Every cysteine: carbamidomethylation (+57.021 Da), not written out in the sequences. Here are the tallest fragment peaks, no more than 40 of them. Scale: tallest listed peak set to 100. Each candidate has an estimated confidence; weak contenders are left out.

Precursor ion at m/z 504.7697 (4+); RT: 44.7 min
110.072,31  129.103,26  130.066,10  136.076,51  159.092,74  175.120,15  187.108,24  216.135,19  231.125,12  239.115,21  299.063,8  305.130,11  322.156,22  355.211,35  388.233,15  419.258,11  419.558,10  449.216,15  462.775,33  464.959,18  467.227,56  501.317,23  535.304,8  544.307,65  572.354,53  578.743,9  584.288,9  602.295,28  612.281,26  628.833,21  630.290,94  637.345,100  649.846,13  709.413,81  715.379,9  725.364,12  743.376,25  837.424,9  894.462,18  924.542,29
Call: HTLDYIWYSKHALNVR (near certain, 99%)
Molecular formula: C94H138N26O24
Monoisotopic mass: 2015.0377 Da
Explained intensity: 83%
Cleavages seen: 12 of 15
Species: Homo sapiens
Observed mass: 2015.050 Da
Residues the ladder does not order: H1-T2, L3-D4, N14-V15
Fragment ions: 175.12 -> y1; 388.23 -> y3; 501.32 -> y4; 572.35 -> y5; 709.41 -> y6; 355.21 -> y6^2+; 419.26 -> y7^2+; 924.54 -> y8; 462.78 -> y8^2+; 544.31 -> y9^2+; 637.35 -> y10^2+; 239.12 -> b2; 467.23 -> b4; 630.29 -> b5; 743.38 -> b6; 535.30 -> y9-18^2+; 628.83 -> y10-17^2+; 449.22 -> b4-18; 612.28 -> b5-18; 725.36 -> b6-18; 602.30 -> a5; 715.38 -> a6; 216.14 -> internal SK; 110.07 -> imm(H); 136.08 -> imm(Y); 159.09 -> imm(W)

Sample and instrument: The analysed material came from Homo sapiens. Digestion: trypsin. Fragmentation | HCD.